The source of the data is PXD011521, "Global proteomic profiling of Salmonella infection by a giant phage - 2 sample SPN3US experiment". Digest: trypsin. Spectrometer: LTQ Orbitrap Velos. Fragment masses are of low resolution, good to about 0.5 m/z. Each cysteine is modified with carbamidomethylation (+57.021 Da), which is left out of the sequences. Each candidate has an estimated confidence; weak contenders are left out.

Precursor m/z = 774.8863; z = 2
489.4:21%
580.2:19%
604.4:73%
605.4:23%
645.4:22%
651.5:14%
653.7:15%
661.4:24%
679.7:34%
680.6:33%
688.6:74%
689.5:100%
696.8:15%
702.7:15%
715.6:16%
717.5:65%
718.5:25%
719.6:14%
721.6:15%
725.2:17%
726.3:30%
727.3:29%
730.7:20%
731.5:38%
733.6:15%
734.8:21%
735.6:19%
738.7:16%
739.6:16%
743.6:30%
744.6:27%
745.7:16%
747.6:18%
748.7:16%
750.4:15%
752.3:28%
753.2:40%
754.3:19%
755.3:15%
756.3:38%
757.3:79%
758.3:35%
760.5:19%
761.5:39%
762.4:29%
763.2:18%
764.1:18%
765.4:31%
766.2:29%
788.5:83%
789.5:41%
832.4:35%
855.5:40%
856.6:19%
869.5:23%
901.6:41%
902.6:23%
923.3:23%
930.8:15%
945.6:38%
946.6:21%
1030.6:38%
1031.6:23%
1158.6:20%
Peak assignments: 489.4 is y5, 604.4 is y6 +D, 717.5 is y7 +I, 788.5 is y8 +A, 901.6 is y9 +I, 1030.6 is y10 +E, 1158.6 is y11 +Q, 761.5 is b7, 832.4 is b8 +A, 945.6 is b9 +I, 605.4 is y6 isotope, 718.5 is y7 isotope, 789.5 is y8 isotope, 902.6 is y9 isotope, 946.6 is b9 isotope, 1031.6 is y10 isotope
First choice: GVSFQEIAIDGDAVK
Posterior probability: 0.90
Other candidates: none close
Mods: none | Molecular formula: C68H109N17O24 | Calculated monoisotopic mass: 1547.7831 Da | Mass error: -16.2 ppm | Explained intensity: 32% | Cleavages seen: 7 of 14 | Order not fixed by the main ion series: G1-F4, G11-K15